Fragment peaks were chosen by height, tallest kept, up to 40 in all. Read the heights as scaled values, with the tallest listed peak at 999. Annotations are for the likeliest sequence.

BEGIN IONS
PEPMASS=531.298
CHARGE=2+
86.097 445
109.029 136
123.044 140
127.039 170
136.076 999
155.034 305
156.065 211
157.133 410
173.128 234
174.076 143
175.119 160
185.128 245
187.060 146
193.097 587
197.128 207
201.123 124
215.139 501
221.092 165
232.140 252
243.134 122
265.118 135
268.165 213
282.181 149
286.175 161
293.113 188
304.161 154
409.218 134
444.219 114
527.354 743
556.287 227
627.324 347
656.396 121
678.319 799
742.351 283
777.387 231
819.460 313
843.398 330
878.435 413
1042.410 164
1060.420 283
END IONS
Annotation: 527.354: y5 | 656.396: y6 +E | 819.460: y7 +Y | 243.134: b2 +EI | 215.139: a2 | 282.181: PLA internal | 86.097: immonium L/I | 136.076: immonium Y
Best match: EIYEPLAVK
Certainty: high
Modified residues: none; Molecular formula: C50H80N10O15; Share of listed intensity explained: 30%; Bond coverage: 3 of 8; Protein match: Archaeal thermosome (ths4, A0A060HLU1); Species: Nitrososphaera viennensis; Observed mass: 1060.581 Da; Stretches of unproven order: E1-I2, P5-K9

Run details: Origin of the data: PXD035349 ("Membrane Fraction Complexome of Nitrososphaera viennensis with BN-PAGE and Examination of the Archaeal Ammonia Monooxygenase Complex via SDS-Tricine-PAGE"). The sample is from Nitrososphaera viennensis EN76. Recorded for this sample: strain: EN76; material: membrane fraction; medium: freshwater medium with ammonium chloride and pyruvate; setting: continuous bioreactor culture; extract: n-dodecyl-beta-D-maltoside solubilised membrane proteins, gel bands. Proteins were proteolysed with trypsin. Instrument | Q Exactive HF. These are deconvoluted peaks, so an ion of higher charge, the precursor included, can appear at its 1+ m/z.